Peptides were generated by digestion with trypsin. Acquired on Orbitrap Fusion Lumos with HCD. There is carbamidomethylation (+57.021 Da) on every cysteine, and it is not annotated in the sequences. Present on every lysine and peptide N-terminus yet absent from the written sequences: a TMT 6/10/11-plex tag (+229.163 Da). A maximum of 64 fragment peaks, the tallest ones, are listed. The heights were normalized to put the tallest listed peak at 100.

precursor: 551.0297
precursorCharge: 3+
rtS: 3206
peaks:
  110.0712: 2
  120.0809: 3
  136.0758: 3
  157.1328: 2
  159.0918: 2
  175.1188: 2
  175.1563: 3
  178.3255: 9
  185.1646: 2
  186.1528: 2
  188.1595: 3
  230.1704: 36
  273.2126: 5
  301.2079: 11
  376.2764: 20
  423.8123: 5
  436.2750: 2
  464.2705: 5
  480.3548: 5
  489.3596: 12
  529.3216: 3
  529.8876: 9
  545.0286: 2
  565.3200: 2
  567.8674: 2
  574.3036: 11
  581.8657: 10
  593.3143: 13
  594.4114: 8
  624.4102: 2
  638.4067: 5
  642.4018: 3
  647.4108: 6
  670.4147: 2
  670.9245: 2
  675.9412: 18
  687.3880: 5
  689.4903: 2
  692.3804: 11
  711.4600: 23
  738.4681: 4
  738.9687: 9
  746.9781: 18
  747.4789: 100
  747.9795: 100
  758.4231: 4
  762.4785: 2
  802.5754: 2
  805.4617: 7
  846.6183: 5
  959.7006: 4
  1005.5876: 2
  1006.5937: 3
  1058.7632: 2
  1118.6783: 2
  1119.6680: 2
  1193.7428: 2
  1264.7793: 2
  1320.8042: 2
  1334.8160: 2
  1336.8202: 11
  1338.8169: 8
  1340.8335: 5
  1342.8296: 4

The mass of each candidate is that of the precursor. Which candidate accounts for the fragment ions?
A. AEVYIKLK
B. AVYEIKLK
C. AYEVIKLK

The answer is AYEVIKLK, option C. The matched b and y ions number 13 for A, 12 for B and 17 for C.

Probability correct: 0.99
Assigned peaks:
376.2764 y1
489.3596 y2
846.6183 y3
423.8123 y3++
959.7006 y4
480.3548 y4++
1058.7632 y5
529.8876 y5++
594.4114 y6++
675.9412 y7++
301.2079 b1
464.2705 b2
593.3143 b3
692.3804 b4
805.4617 b5
581.8657 b6++
638.4067 b7++
273.2126 a1
436.2750 a2
565.3200 a3
545.0286 prec-H2O+++
136.0758 Y immonium
230.1704 tag ion